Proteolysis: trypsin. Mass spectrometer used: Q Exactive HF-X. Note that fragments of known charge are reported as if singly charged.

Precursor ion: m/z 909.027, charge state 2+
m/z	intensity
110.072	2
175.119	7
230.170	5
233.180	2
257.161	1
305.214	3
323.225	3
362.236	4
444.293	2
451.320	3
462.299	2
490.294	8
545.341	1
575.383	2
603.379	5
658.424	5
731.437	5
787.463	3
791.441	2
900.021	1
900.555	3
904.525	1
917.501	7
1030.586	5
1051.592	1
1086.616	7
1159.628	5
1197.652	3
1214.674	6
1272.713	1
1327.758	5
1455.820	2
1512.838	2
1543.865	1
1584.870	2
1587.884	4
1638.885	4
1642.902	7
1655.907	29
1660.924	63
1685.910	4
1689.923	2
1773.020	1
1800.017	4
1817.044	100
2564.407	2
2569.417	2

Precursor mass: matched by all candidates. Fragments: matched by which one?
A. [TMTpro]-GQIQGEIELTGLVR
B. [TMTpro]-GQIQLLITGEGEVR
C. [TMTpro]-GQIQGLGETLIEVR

Selected: A, [TMTpro]-GQIQGEIELTGLVR. Matched b and y ion counts: 19 for A, 11 for B and 11 for C.

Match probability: 99%
Interpreted peaks: 175.12 y1 | 257.16 y2-NH3 | 305.21 whole tag | 362.24 b1 | 444.29 y4 | 462.30 a2 | 490.29 b2 | 545.34 y5 | 575.38 a3 | 603.38 b3 | 658.42 y6 | 731.44 b4 | 787.46 y7 | 900.02 p-H2O^2+ | 900.56 y8 | 917.50 b6 | 1030.59 b7 | 1086.62 y10 | 1159.63 b8 | 1197.65 y11-NH3 | 1214.67 y11 | 1272.71 b9 | 1327.76 y12 | 1455.82 y13 | 1543.87 b12 | 1817.04 p